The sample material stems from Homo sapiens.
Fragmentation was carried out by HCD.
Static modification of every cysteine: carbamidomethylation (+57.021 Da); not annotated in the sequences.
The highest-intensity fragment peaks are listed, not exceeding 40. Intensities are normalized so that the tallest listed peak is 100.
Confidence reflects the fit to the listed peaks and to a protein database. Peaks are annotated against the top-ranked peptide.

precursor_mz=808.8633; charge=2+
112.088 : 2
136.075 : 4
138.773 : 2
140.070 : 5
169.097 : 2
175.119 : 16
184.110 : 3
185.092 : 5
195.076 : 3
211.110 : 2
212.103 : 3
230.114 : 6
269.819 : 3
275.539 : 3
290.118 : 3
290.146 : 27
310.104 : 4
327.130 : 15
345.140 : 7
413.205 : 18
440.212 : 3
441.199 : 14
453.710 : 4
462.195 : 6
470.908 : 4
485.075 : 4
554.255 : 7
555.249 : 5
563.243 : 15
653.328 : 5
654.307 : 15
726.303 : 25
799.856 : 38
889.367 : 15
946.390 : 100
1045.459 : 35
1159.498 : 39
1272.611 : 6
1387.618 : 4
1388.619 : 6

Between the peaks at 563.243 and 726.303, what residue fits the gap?
The gap amounts to 163.060; the matching residue is tyrosine (Y) at residue mass 163.063.

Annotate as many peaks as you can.
imm(R-NH3)	112.09
imm(Y)	136.08
y1	175.12
b2-H2O	212.10
b2	230.11
y2	290.15
b3-H2O	327.13
b3	345.14
b4-H2O	440.21
b4-NH3	441.20
y4	462.20
b5-H2O	554.26
y5	563.24
b6-H2O	653.33
b6-NH3	654.31
y6	726.30
precursor-H2O^2+	799.86
y7	889.37
y8	946.39
y9	1045.46
y10	1159.50
y12	1387.62
y12 iso1	1388.62

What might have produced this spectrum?
QTDINVGYYTGDDR
ID confidence: firm

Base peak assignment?
m/z 946.390 is identified as y8, representing the last 8 residues (GYYTGDDR), charge 1+.

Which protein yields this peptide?
G protein-activated inward rectifier potassium channel 2 (KCNJ6, P48051), residues 257 to 270.